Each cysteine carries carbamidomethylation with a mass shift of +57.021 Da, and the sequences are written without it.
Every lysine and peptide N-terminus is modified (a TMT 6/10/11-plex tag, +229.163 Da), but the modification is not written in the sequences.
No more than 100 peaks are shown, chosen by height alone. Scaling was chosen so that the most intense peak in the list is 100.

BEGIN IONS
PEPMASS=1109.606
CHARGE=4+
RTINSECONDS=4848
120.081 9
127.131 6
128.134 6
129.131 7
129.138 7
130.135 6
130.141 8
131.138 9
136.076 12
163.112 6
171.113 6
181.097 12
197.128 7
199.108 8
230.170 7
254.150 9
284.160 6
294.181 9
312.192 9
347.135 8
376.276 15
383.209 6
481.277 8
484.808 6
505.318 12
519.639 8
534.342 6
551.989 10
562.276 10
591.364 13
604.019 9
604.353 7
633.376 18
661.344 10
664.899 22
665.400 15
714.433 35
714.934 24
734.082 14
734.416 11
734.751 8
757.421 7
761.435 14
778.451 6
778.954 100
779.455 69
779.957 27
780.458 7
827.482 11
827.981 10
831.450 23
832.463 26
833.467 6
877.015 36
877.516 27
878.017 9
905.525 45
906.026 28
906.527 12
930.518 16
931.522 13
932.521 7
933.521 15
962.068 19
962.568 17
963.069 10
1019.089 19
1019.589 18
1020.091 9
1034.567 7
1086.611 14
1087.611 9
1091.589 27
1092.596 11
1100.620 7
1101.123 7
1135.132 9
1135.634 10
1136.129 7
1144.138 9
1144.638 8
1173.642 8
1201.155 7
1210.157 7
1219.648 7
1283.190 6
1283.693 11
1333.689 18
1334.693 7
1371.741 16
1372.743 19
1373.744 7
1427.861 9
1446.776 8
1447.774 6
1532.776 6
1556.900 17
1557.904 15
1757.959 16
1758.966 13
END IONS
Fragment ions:
mz,ion
376.276,y1
505.318,y2
633.376,y3
761.435,y4
933.521,y6
1034.567,y7
1091.589,y8
1219.648,y9
1333.689,y10
1446.776,y11
1757.959,y14
484.808,b4++
534.342,b5++
591.364,b6++
664.899,b7++
1427.861,b8
714.433,b8++
1556.900,b9
778.954,b9++
519.639,b9+++
827.482,b10++
551.989,b10+++
877.015,b11++
905.525,b12++
604.019,b12+++
962.068,b13++
1019.089,b14++
1100.620,b15++
734.082,b15+++
1144.138,b16++
1283.190,b18++
1135.132,b16-H2O++
171.113,GL internal
181.097,PT-H2O internal
197.128,PV internal
199.108,PT internal
254.150,PVG internal
294.181,IPT-H2O internal
312.192,IPT internal
481.277,PVGLN internal
120.081,imm(F)
136.076,imm(Y)
230.170,cleaved tag
127.131,reporter ion
128.134,reporter ion
129.131,reporter ion
129.138,reporter ion
130.135,reporter ion
130.141,reporter ion
131.138,reporter ion
604.353,b12+++ isotope
665.400,b7++ isotope
714.934,b8++ isotope
734.416,b15+++ isotope
734.751,b15+++ 2nd isotope
779.455,b9++ isotope
779.957,b9++ 2nd isotope
780.458,b9++ 3rd isotope
827.981,b10++ isotope
877.516,b11++ isotope
878.017,b11++ 2nd isotope
906.026,b12++ isotope
906.527,b12++ 2nd isotope
962.568,b13++ isotope
963.069,b13++ 2nd isotope
1019.589,b14++ isotope
1020.091,b14++ 2nd isotope
1092.596,y8 isotope
1101.123,b15++ isotope
1135.634,b16-H2O++ isotope
1136.129,b16-H2O++ 2nd isotope
1144.638,b16++ isotope
1283.693,b18++ isotope
1334.693,y10 isotope
1447.774,y11 isotope
1557.904,b9 isotope
1758.966,y14 isotope
Possible peptides:
  KLHMVNFVEPVGLNYSMFIPTLLNQGTTAQQEK, probability 99%
Modified residues: only the fixed ones; Molecular formula: C193[13C]12H327N46[15N]3O55S2; Calculated mass: 4434.4052 Da; Intensity explained: 82%; Bond coverage: 25 of 32; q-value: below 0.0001; Taxon: Mus musculus; Neutral mass: 4434.395 Da; Order not shown by the fragments: K1-M4, M17-F18, P20-L22, T28-A29

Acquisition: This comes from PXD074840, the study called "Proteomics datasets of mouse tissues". Species of origin: Mus musculus. The protease used was trypsin. Spectra were recorded on Orbitrap Exploris 240 using HCD fragmentation.